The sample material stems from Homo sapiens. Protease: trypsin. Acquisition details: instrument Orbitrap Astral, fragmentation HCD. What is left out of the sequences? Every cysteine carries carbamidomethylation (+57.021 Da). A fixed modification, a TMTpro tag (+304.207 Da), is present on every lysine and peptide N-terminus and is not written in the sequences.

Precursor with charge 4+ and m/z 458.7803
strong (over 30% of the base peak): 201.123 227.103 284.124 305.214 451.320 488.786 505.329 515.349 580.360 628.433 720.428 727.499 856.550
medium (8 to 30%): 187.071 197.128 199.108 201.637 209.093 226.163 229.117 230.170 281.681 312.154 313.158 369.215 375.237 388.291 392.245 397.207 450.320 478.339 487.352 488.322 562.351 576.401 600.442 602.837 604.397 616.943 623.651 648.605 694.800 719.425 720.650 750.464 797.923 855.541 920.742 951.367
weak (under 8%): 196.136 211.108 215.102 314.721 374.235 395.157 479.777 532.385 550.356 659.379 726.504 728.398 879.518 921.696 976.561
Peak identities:
| m/z | ion |
|---|---|
| 451.320 | y1 |
| 226.163 | y1 2+ |
| 580.360 | y2 |
| 750.464 | y4 |
| 879.518 | y5 |
| 976.561 | y6 |
| 488.786 | y6 2+ |
| 602.837 | y8 2+ |
| 659.379 | y9 2+ |
| 515.349 | b2 |
| 628.433 | b3 |
| 727.499 | b4 |
| 856.550 | b5 |
| 562.351 | y2-H2O |
| 281.681 | y2-H2O 2+ |
| 479.777 | y6-H2O 2+ |
| 487.352 | a2 |
| 600.442 | a3 |
| 187.071 | int EG |
| 199.108 | int EP-CO |
| 201.123 | int VE-CO |
| 209.093 | int EP-H2O |
| 211.108 | int VE-H2O |
| 227.103 | int EP |
| 229.117 | int VE |
| 284.124 | int PEG |
| 397.207 | int PEGL |
| 305.214 | whole tag |
Proposed peptides:
  PLLVEPEGLEK [0.99]
Modifications: only the fixed ones; Monoisotopic mass: 1831.0952 Da; Precursor error: -1.7 ppm; Explained intensity: 64%; Bonds covered: 8 of 10; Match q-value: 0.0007; Measured neutral mass: 1831.092 Da